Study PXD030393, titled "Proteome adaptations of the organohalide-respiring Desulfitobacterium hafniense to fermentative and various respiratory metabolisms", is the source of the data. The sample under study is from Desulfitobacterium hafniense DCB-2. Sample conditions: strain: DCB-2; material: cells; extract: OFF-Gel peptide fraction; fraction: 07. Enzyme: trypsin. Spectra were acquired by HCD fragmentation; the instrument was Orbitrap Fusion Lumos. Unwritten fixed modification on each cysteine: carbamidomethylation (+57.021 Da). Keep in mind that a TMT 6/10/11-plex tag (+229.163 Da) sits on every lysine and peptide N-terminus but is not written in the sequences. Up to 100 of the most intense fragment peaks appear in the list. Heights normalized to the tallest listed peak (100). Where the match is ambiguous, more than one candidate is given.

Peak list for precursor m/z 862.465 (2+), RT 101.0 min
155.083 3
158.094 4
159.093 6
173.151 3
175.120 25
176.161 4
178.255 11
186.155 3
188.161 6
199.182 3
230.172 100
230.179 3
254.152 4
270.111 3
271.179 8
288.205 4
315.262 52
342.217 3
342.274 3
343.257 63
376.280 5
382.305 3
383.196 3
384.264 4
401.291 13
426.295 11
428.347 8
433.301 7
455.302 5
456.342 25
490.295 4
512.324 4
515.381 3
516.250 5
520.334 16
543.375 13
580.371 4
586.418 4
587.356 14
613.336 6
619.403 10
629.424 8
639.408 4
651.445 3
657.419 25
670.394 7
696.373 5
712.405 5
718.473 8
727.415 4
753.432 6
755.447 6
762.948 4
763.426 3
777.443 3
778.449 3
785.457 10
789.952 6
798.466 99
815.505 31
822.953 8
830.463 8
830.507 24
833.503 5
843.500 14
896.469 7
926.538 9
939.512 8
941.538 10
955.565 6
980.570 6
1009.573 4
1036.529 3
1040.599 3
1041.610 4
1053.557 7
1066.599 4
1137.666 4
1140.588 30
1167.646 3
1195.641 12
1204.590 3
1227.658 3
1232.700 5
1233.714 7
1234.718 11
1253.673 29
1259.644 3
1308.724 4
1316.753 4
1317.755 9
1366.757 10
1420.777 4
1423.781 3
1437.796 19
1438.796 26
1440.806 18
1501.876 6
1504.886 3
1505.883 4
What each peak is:
m/z 230.172: cleaved tag
m/z 343.257: b1+
m/z 315.262: a1+
m/z 815.505: a5+
m/z 456.342: b2+
m/z 175.120: y1+
m/z 657.419: b4+
m/z 587.356: y5+
m/z 843.500: b5+
m/z 543.375: b3+
m/z 401.291: y3+
m/z 926.538: b6-CH4SO+
m/z 428.347: a2+
m/z 629.424: a4+
m/z 830.463: precursor-CH4SO++
m/z 271.179: y2-NH3+
m/z 670.394: y6-CH4SO+
m/z 159.093: Imm-W
m/z 384.264: y3-NH3+
m/z 639.408: b4-H2O+
m/z 158.094: y1-NH3+
m/z 288.205: y2+
m/z 512.324: y4-H2O+
m/z 1204.590: y10-CH4SO+
m/z 515.381: a3+
m/z 1259.644: b9-CH4SO+
Likeliest peptide: LISNWM[Oxidation]M[Oxidation]GELLR (0.99)
Formula: C73[13C]4H127N18[15N]O21S2; Explained intensity: 43%; Bond coverage: 9 of 11; Protein's organism: Desulfitobacterium hafniense; Measured neutral mass: 1722.915 Da
Further peaks fit a co-eluting peptide: IM[Oxidation]PGVFDVVSGK (2+, m/z 862.01): y1+ 376.280, y2+ 433.301, b2+ 490.295, y3+ 520.334, y4+ 619.403, y5+ 718.473, y6+ 833.503, y7+ 980.570, y10+ 1233.714